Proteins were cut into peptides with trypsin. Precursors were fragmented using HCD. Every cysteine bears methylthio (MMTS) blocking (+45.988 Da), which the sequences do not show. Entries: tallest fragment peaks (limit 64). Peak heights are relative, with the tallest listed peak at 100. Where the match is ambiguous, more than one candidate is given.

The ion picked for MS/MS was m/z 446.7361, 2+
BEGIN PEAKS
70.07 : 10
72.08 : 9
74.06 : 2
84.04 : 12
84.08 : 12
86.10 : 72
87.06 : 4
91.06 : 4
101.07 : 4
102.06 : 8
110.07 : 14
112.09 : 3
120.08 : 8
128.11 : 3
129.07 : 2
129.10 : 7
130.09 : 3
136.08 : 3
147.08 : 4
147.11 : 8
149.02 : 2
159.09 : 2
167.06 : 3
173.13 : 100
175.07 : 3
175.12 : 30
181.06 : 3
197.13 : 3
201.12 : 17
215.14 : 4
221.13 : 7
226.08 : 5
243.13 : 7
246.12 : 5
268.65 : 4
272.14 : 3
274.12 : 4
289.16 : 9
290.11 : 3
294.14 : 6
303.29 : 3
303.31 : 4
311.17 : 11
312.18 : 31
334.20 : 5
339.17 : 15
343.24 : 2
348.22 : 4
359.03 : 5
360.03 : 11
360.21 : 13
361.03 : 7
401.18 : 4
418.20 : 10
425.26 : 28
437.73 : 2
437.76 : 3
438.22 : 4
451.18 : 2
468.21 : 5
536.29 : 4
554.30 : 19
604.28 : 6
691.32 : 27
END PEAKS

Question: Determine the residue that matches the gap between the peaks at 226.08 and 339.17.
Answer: Between the peaks lies a gap of 113.09, matching leucine or isoleucine (L/I), for which the residue mass is 113.08.

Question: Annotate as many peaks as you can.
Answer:
- L/I immonium, 86.10
- y2, 312.18
- y1, 175.12
- y3, 425.26
- y4, 554.30
- b3, 339.17
- H immonium, 110.07
- a1, 84.04
- a3, 311.17
- E immonium, 102.06
- int LE, 243.13
- y5^2, 334.20
- b2, 226.08
- b4, 468.21
- N immonium, 87.06
- p-NH3^2, 438.22
- y4-H2O^2, 268.65
- y4-H2O, 536.29
- int LE-CO, 215.14
- Q immonium, 101.07
- R-NH3 immonium, 112.09
- b4-NH3, 451.18
- p-H2O^2, 437.73

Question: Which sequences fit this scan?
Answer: [-17.0265]-QNLEIHR, very high, 99%

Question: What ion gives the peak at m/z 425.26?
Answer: Assignment for m/z 425.26: y3, i.e. the last 3 residues (IHR), charge 1+.

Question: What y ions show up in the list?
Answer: y1, y2, y3, y4 and y5.